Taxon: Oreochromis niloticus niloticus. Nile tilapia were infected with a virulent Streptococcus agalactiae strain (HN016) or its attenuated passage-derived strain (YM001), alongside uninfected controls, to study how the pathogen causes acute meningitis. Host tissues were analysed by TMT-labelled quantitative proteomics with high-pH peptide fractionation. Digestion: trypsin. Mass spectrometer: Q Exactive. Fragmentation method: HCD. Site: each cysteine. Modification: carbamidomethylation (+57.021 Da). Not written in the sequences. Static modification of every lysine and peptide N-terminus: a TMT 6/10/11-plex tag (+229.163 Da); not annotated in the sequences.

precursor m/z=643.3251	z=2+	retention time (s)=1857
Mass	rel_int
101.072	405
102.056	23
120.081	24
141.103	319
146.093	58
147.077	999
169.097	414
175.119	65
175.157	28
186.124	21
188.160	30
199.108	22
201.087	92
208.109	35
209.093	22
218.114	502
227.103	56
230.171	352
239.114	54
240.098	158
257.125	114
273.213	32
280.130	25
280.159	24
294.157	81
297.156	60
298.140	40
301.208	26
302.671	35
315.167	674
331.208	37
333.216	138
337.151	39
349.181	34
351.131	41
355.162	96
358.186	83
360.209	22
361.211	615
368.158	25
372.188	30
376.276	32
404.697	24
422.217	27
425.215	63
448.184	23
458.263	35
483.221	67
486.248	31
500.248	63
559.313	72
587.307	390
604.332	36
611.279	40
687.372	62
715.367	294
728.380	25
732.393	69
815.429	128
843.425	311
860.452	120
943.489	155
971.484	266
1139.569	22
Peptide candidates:
  MPEQQQPAQ - 0.99
Modifications: only the fixed ones
Error: +1.6 ppm
Explained intensity: 83%
Protein match: Large ribosomal subunit protein eL30 (RPL30, I3J3A6)
Location: 108-116
Observed mass: 1284.636 Da
Stretches of unproven order: none
Peaks accounted for: 101.072 -> Q immonium; 102.056 -> E immonium; 141.103 -> PA-CO internal; 147.077 -> y1+; 169.097 -> PA internal; 199.108 -> PE-CO internal; 201.087 -> y2-NH3+; 209.093 -> PE-H2O internal; 218.114 -> y2+; 227.103 -> PE internal; 230.171 -> intact tag; 257.125 -> QQ internal; 297.156 -> y3-H2O+; 298.140 -> y3-NH3+; 315.167 -> y3+; 333.216 -> a1+; 337.151 -> PEQ-H2O internal; 355.162 -> PEQ internal; 361.211 -> b1+; 425.215 -> y4-H2O+; 458.263 -> b2+; 483.221 -> PEQQ internal; 559.313 -> a3+; 587.307 -> b3+; 611.279 -> PEQQQ internal; 687.372 -> a4+; 715.367 -> b4+; 815.429 -> a5+; 843.425 -> b5+; 943.489 -> a6+; 971.484 -> b6+; 1139.569 -> b8+